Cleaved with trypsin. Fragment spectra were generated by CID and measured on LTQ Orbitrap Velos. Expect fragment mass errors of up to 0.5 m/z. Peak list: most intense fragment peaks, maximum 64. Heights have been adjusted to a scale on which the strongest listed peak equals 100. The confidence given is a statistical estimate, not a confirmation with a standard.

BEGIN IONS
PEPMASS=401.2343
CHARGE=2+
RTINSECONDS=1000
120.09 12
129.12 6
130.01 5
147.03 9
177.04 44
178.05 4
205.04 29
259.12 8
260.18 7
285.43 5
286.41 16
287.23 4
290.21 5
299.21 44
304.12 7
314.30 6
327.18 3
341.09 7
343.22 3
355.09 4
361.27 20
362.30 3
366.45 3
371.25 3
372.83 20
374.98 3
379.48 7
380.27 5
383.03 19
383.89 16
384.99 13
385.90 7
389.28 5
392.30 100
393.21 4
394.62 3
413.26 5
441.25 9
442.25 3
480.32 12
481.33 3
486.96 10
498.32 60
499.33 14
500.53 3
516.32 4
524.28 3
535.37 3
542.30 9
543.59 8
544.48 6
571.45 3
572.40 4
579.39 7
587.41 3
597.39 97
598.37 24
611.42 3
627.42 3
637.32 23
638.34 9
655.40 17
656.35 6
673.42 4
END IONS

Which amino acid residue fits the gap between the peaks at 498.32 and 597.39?
The peaks are 99.07 apart, matching valine (V) with residue mass 99.07.

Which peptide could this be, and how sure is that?
GFVHTIK 0.99

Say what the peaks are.
| m/z | ion |
|---|---|
| 147.03 | y1 |
| 260.18 | y2 |
| 361.27 | y3 |
| 498.32 | y4 |
| 597.39 | y5 |
| 299.21 | y5²⁺ |
| 372.83 | y6²⁺ |
| 205.04 | b2 |
| 304.12 | b3 |
| 441.25 | b4 |
| 542.30 | b5 |
| 655.40 | b6 |
| 129.12 | y1-H2O |
| 343.22 | y3-H2O |
| 480.32 | y4-H2O |
| 579.39 | y5-H2O |
| 524.28 | b5-H2O |
| 637.32 | b6-H2O |
| 177.04 | a2 |
| 413.26 | a4 |
| 627.42 | a6 |
| 392.30 | p-H2O²⁺ |
| 120.09 | immonium F |
| 362.30 | y3 13C |
| 442.25 | b4 13C |
| 499.33 | y4 13C |
| 598.37 | y5 13C |
| 638.34 | b6-H2O 13C |
| 656.35 | b6 13C |

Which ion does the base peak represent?
m/z 392.30 is identified as p-H2O²⁺, representing the whole peptide after loss of water.